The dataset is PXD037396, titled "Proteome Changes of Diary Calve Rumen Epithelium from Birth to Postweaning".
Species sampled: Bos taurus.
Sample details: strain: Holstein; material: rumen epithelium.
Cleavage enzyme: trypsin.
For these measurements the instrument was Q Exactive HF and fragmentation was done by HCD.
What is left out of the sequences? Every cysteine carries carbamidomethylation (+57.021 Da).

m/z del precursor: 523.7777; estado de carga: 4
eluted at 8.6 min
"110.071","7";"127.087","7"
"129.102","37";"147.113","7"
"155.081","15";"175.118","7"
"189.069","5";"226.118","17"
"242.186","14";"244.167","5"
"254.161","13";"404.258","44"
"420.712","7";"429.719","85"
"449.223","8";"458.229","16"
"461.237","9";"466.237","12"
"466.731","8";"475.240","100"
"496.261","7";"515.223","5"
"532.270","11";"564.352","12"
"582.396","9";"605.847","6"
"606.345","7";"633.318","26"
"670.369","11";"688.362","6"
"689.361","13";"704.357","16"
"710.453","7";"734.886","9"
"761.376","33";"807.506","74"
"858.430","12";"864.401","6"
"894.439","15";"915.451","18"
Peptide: RPNQQEESERPVERPLK 90%
Modified residues: none
Molecular formula: C87H146N30O30
Theoretical neutral mass: 2091.0821 Da
Intensity explained: 16%
Bonds covered: 6 of 16
Source protein: SRSF protein kinase 1 (SRPK1, A0AAA9T593)
Protein positions: 354-370
Order not fixed by the main ion series: R1-P2, N3-Q4, S8-L16
Peak labels: 129.102: y1-18; 242.186: y2-18; 254.161: b2; 670.369: y11(2+); 734.886: y12(2+); 496.261: b4; 147.113: y1; 606.345: y10(2+)+i; 605.847: y10(2+); 864.401: b7-18
Likely interfering peptide: MGPGATAGGAEK (2+), giving 189.069: b2; 461.237: y5; 532.270: y6; 633.318: y7; 704.357: y8; 761.376: y9; 858.430: y10; 915.451: y11